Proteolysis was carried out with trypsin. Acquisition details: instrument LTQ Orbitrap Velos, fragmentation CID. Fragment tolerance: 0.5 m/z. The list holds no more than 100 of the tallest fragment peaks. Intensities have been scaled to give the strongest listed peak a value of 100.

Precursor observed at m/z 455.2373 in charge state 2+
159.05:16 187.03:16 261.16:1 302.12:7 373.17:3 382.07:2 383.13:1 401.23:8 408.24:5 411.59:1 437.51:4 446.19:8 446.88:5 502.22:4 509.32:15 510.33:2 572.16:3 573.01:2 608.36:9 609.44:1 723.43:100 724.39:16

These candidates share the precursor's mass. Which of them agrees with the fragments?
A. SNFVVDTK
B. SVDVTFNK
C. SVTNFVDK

B

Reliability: 0.99
Annotation:
261.16: y2
408.24: y3
509.32: y4
608.36: y5
723.43: y6
187.03: b2
302.12: b3
401.23: b4
502.22: b5
159.05: a2
373.17: a4
446.19: prec-H2O^2
510.33: y4+i
609.44: y5+i
724.39: y6+i